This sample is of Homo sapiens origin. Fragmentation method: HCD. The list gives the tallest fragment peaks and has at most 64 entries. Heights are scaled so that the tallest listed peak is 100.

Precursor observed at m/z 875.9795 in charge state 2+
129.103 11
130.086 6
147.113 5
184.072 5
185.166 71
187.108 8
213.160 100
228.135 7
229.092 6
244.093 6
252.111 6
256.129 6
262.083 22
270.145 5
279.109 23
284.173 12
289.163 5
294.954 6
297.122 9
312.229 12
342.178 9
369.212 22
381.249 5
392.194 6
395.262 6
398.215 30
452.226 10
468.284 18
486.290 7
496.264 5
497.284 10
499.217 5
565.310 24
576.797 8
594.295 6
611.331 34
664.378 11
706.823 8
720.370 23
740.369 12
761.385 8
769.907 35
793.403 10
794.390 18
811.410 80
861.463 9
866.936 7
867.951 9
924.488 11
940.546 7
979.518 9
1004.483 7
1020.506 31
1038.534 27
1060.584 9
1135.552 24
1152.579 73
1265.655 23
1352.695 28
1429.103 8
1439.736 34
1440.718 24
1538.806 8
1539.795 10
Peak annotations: {"147.113": "y1 +K", "284.173": "y2 +H", "398.215": "y3 +N", "497.284": "y4 +V", "611.331": "y5 +N", "740.369": "y6 +E", "811.410": "y7 +A", "924.488": "y8 +I", "1038.534": "y9 +N", "1152.579": "y10 +N", "576.797": "y10^2+", "1265.655": "y11 +I", "1352.695": "y12 +S", "1439.736": "y13 +S", "720.370": "y13^2+", "1538.806": "y14 +V", "769.907": "y14^2+", "213.160": "b2 +LV", "312.229": "b3 +V", "486.290": "b5 +SS", "940.546": "b9", "129.103": "y1-18", "130.086": "y1-17", "594.295": "y5-17", "793.403": "y7-18", "794.390": "y7-17", "1135.552": "y10-17", "761.385": "y14-17^2+", "381.249": "b4-18", "468.284": "b5-18", "185.166": "a2", "187.108": "internal VS", "228.135": "internal IN", "229.092": "internal NN", "244.093": "internal EN", "252.111": "internal NH", "342.178": "internal INN"}
Peptide call: LVVSSINNIAENVNHK [0.99]
PTMs: none | Calculated mass: 1749.9373 Da | Precursor error: +4.1 ppm | Source protein: Cobalamin binding intrinsic factor (CBLIF, P27352) | Residues: 368-383 | Species: Homo sapiens | Neutral mass: 1749.944 Da | Residues whose order the peaks leave open: L1-V2